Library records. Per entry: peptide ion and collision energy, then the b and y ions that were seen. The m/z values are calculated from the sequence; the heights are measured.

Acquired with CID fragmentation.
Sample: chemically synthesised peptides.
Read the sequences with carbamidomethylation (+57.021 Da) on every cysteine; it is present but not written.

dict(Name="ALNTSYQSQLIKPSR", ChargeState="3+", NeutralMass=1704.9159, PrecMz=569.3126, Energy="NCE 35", msms=[(175.119,1,"y1"),(180.106,1,"y3++"),(185.128,5,"b2"),(244.153,1,"y4++"),(262.151,1,"y2"),(299.171,2,"b3"),(300.695,1,"y5++"),(357.237,1,"y6++"),(359.204,1,"y3"),(400.219,3,"b4"),(421.266,1,"y7++"),(464.782,3,"y8++"),(487.251,5,"b5"),(487.299,5,"y4"),(528.812,6,"y9++"),(600.383,1,"y5"),(610.343,31,"y10++"),(650.314,1,"b6"),(653.859,33,"y11++"),(674.367,1,"b12++"),(704.383,29,"y12++"),(713.467,1,"y6"),(722.893,2,"b13++"),(761.405,100,"y13++"),(766.409,1,"b14++"),(778.373,1,"b7"),(817.947,1,"y14++"),(841.525,1,"y7"),(865.405,1,"b8"),(928.557,1,"y8"),(993.464,1,"b9"),(1106.548,1,"b10"),(1219.632,1,"b11"),(1219.679,1,"y10")])

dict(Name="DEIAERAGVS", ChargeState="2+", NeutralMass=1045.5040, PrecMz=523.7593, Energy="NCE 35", msms=[(205.118,2,"y2"),(245.077,15,"b2"),(245.143,15,"y5++"),(262.140,3,"y3"),(333.177,5,"y4"),(345.182,1,"y7++"),(358.161,8,"b3"),(393.193,1,"b7++"),(401.725,8,"y8++"),(421.704,8,"b8++"),(429.198,7,"b4"),(466.246,1,"y9++"),(471.238,100,"b9++"),(489.278,8,"y5"),(558.241,4,"b5"),(618.321,17,"y6"),(689.358,33,"y7"),(714.342,8,"b6"),(785.379,7,"b7"),(802.442,15,"y8"),(842.400,17,"b8"),(931.484,1,"y9"),(941.469,7,"b9")])

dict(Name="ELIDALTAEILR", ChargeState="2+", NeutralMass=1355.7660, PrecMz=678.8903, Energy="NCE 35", msms=[(243.134,15,"b2"),(288.203,11,"y2"),(356.218,6,"b3"),(401.287,15,"y3"),(408.253,5,"y7++"),(471.245,10,"b4"),(501.285,1,"y9++"),(530.330,26,"y4"),(542.282,23,"b5"),(557.827,72,"y10++"),(601.367,50,"y5"),(614.369,25,"y11++"),(655.366,37,"b6"),(702.414,100,"y6"),(756.414,12,"b7"),(815.499,85,"y7"),(827.451,8,"b8"),(886.536,41,"y8"),(956.494,6,"b9"),(1001.563,44,"y9"),(1069.578,6,"b10"),(1114.647,15,"y10"),(1182.662,7,"b11"),(1227.731,1,"y11")])

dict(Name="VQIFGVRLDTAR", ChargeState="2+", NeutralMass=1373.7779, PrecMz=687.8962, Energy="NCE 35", msms=[(228.134,9,"b2"),(246.156,2,"y2"),(341.218,5,"b3"),(347.204,57,"y3"),(366.212,1,"y6++"),(444.257,4,"y8++"),(457.285,1,"b8++"),(462.231,3,"y4"),(488.287,1,"b4"),(517.791,5,"y9++"),(545.308,2,"b5"),(565.322,2,"b10++"),(574.333,8,"y10++"),(575.315,7,"y5"),(600.840,1,"b11++"),(638.362,3,"y11++"),(644.377,5,"b6"),(731.416,2,"y6"),(800.478,5,"b7"),(830.484,1,"y7"),(887.506,2,"y8"),(913.562,2,"b8"),(1028.589,100,"b9"),(1034.574,3,"y9"),(1129.636,3,"b10"),(1147.658,2,"y10"),(1200.674,14,"b11"),(1275.717,1,"y11")])

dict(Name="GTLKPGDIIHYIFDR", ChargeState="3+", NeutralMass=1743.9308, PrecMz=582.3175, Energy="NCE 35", msms=[(175.119,11,"y1"),(219.111,1,"y3++"),(249.158,2,"b5++"),(272.160,1,"b3"),(277.668,1,"b6++"),(290.146,1,"y2"),(335.182,1,"b7++"),(357.184,1,"y5++"),(400.255,3,"b4"),(425.714,47,"y6++"),(437.214,11,"y3"),(448.266,9,"b9++"),(482.256,5,"y7++"),(497.308,12,"b5"),(516.795,29,"b10++"),(538.798,25,"y8++"),(550.298,29,"y4"),(554.330,24,"b6"),(596.311,2,"y9++"),(598.327,10,"b11++"),(624.822,8,"y10++"),(654.869,5,"b12++"),(669.357,15,"b7"),(673.349,100,"y11++"),(713.362,43,"y5"),(728.403,2,"b13++"),(737.396,13,"y12++"),(782.441,8,"b8"),(785.917,41,"b14++"),(793.938,5,"y13++"),(844.462,1,"y14++"),(850.421,17,"y6"),(895.525,14,"b9"),(963.505,3,"y7"),(1032.584,1,"b10"),(1076.589,1,"y8"),(1191.616,1,"y9"),(1195.647,1,"b11"),(1248.637,1,"y10"),(1345.690,1,"y11")])

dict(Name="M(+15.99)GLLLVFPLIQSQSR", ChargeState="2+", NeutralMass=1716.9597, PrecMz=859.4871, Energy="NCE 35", msms=[(262.151,1,"y2"),(318.148,9,"b3"),(390.210,1,"y3"),(416.238,1,"y7++"),(431.232,7,"b4"),(477.242,5,"y4"),(538.298,1,"y9++"),(544.316,17,"b5"),(587.833,1,"y10++"),(605.300,10,"y5"),(643.385,39,"b6"),(644.375,8,"y11++"),(700.917,1,"y12++"),(718.384,4,"y6"),(757.459,1,"y13++"),(785.969,1,"y14++"),(790.453,32,"b7"),(831.468,4,"y7"),(887.506,1,"b8"),(928.521,68,"y8"),(1000.590,3,"b9"),(1075.589,100,"y9"),(1113.674,7,"b10"),(1174.658,46,"y10"),(1241.733,4,"b11"),(1287.742,19,"y11"),(1328.765,1,"b12"),(1400.826,11,"y12"),(1456.823,1,"b13"),(1513.910,1,"y13"),(1543.855,1,"b14"),(1570.932,1,"y14")])